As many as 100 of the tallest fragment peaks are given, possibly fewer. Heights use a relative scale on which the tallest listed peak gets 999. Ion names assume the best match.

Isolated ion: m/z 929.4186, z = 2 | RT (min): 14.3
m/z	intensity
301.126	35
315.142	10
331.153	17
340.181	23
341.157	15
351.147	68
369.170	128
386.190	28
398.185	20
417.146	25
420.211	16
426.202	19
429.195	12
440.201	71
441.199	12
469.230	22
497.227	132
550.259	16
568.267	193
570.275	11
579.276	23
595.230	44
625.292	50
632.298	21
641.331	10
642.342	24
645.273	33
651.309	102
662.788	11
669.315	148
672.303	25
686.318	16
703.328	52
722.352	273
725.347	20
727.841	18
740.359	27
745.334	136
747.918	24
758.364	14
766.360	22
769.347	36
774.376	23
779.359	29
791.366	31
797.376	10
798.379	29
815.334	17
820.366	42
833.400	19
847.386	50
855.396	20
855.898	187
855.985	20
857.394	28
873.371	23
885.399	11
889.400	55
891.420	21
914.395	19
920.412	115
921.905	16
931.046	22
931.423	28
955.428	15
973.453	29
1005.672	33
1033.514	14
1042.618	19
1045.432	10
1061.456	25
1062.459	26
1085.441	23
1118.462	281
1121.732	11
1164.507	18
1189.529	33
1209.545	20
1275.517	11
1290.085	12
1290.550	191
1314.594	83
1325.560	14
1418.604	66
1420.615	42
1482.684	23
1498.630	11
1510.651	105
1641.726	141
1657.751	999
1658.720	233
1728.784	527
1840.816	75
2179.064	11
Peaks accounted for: 369.170 b4, 497.227 b6, 550.259 b7-H2O, 568.267 b7, 632.298 y5, 651.309 b8-H2O, 669.315 b8, 672.303 y14-H2O^2, 686.318 y6-NH3, 703.328 y6, 722.352 b9-H2O, 740.359 b9, 745.334 y16^2, 774.376 y7, 779.359 b10-H2O, 797.376 b10, 820.366 y18-H2O^2, 847.386 b19-NH3^2, 855.898 b19^2, 889.400 y8, 920.412 parent-H2O^2, 1061.456 y10, 1062.459 y10 M+1, 1118.462 y11, 1189.529 y12, 1290.550 y13, 1418.604 y15, 1657.751 y18, 1728.784 y19
Candidate: [+42.0106]-SAPAAGATAGGDDAADRNVE, 99%
PTMs: acetylation on the N-terminus; Chemical formula: C73H116N24O33; Matched intensity: 66%; Cleavages seen: 14 of 19; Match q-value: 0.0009; Source protein: Eukaryotic peptide chain release factor subunit 1 (erfa-1, O16520); Location: 2-21; Organism: Caenorhabditis elegans; Observed mass: 1856.823 Da; Residues whose order the peaks leave open: P3-A4, G11-D12, D16-V19

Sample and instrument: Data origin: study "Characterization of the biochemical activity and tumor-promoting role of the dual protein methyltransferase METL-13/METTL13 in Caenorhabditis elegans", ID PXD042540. The sample was sourced from Caenorhabditis elegans. Protein digestion was performed with Glu-C.